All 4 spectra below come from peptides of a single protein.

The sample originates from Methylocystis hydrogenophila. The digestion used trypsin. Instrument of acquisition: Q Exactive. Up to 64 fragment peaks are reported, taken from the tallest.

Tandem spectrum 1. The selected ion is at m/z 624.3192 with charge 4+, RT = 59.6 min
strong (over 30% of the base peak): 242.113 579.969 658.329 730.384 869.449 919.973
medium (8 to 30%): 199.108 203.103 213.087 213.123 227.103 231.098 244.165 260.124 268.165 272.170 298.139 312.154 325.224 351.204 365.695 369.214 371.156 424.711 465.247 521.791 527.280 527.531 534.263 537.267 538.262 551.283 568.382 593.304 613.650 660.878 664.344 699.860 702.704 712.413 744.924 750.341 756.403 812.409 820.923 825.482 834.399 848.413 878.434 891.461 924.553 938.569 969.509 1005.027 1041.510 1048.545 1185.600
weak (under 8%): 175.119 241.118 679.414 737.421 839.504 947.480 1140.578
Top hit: SATEPAVTPELAAAHGLKPDEYAR [secure]
Peaks accounted for:
175.119 y1
538.262 y4
750.341 y6
878.434 y7
1048.545 y9
1185.600 y10
593.304 y10^2
664.344 y12^2
699.860 y13^2
756.403 y14^2
820.923 y15^2
869.449 y16^2
579.969 y16^3
919.973 y17^2
613.650 y17^3
969.509 y18^2
1005.027 y19^2
702.704 y20^3
260.124 b3
812.409 y15-17^2
242.113 b3-18
371.156 b4-18
199.108 internal TP
203.103 internal TE-28
213.087 internal PD
227.103 internal EP
231.098 internal TE
268.165 internal PAV
298.139 internal EPA
369.214 internal PAVT

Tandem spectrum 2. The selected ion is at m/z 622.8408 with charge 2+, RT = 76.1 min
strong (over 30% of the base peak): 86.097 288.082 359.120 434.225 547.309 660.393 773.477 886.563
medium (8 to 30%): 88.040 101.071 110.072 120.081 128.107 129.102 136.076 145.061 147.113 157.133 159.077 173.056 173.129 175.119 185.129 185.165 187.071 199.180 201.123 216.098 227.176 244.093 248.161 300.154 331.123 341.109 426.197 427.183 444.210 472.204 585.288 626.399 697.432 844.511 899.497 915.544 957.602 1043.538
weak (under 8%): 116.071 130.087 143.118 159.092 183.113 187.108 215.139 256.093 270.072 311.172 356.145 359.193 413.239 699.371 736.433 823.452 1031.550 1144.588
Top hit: DGDAILLIGETK [secure]
Peaks accounted for:
147.113 y1
248.161 y2
434.225 y4
547.309 y5
660.393 y6
773.477 y7
886.563 y8
957.602 y9
173.056 b2
288.082 b3
359.120 b4
472.204 b5
585.288 b6
129.102 y1-18
130.087 y1-17
359.193 y3-18
270.072 b3-18
341.109 b4-18
88.040 a1
145.061 a2
331.123 a4
444.210 a5
157.133 internal AI-28
159.077 internal DA-28
185.129 internal AI
187.071 internal DA
199.180 internal IL-28
227.176 internal IL
244.093 internal GDA
300.154 internal DAI
413.239 internal DAIL
86.097 imm(L/I)

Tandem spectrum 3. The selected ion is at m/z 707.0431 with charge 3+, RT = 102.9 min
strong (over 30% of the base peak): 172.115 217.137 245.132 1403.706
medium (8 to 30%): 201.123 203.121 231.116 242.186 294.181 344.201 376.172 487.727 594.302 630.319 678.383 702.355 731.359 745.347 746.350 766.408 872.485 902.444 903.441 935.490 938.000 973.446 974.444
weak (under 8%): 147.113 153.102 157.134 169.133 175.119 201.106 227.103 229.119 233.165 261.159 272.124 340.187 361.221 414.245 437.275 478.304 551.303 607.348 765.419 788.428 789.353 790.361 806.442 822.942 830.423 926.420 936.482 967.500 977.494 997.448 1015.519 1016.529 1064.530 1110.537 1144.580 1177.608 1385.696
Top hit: MLMVLKPELEEQAEAIFK [secure]
Peaks accounted for:
147.113 y1
294.181 y2
478.304 y4
607.348 y5
678.383 y6
806.442 y7
935.490 y8
1064.530 y9
1177.608 y10
1403.706 y12
702.355 y12^2
766.408 y13^2
822.942 y14^2
872.485 y15^2
938.000 y16^2
245.132 b2
376.172 b3
788.428 y7-18
1385.696 y12-18
217.137 a2
203.121 internal MV-28
227.103 internal PE
231.116 internal MV
233.165 internal IF-28
242.186 internal LK
261.159 internal IF
272.124 internal AEA
340.187 internal PEL
344.201 internal LMV

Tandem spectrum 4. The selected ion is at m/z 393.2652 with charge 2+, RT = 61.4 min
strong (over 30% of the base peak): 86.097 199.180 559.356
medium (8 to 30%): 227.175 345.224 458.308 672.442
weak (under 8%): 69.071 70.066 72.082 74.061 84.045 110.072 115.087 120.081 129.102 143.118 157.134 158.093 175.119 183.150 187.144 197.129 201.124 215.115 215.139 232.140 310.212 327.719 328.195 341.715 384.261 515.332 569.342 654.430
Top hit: ILTLIGR [secure]
Peaks accounted for:
175.119 y1
232.140 y2
345.224 y3
458.308 y4
559.356 y5
672.442 y6
227.175 b2
158.093 y1-17
215.115 y2-17
328.195 y3-17
654.430 y6-18
327.719 y6-18^2
310.212 b3-18
199.180 a2
384.261 p-18^2
187.144 internal LT-28
197.129 internal LT-18
215.139 internal LT
74.061 imm(T)
86.097 imm(L/I)

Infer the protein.
Phosphoribosylformylglycinamidine synthase subunit PurL (purL, A0ABX6EHS2, Methylocystis rosea).

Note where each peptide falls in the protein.
SATEPAVTPELAAAHGLKPDEYAR (2-25), ILTLIGR (26-32), MLMVLKPELEEQAEAIFK (317-334), DGDAILLIGETK (569-580).

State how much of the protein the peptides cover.
Together they cover 61 out of 748 residues (8%).